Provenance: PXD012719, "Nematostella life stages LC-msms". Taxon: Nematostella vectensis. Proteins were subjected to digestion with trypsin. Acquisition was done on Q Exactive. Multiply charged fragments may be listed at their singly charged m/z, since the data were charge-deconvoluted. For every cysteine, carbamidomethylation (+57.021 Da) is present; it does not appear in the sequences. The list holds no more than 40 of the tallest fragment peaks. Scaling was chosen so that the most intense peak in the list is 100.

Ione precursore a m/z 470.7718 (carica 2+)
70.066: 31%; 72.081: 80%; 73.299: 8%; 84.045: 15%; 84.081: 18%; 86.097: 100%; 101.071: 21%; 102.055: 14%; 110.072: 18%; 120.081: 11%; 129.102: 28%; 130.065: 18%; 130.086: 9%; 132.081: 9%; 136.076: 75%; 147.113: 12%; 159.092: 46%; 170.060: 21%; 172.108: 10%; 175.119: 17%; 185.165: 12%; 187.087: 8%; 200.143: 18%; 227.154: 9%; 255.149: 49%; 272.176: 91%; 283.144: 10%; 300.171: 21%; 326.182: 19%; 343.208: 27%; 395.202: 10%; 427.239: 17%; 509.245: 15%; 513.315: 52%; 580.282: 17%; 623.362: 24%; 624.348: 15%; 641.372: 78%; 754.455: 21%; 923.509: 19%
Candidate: WLQGLPAR
Confidence in the match: 0.99
Runners-up: none found
Elemental formula: C44H69N13O10; Monoisotopic mass: 939.5290 Da; Precursor mass error: +0.0 ppm; Explained intensity: 51%; Cleavages seen: 5 of 7; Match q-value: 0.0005; Protein match: NIPSNAP domain-containing protein (NEMVEDRAFT_v1g186249, A7S6D8); Position in protein: 161-168; Taxon: Nematostella vectensis; Observed mass: 939.529 Da; Order taken from the database: G4-L5, P6-A7
Fragment matches: imm. P at 70.066; imm. Q-NH3 at 84.045; imm. L/I at 86.097; imm. Q at 101.071; imm. W at 159.092; y1 at 175.119; a2 at 272.176; b2 at 300.171; y3-NH3 at 326.182; y3 at 343.208; y5 at 513.315; y6-NH3 at 624.348; y6 at 641.372; y7 at 754.455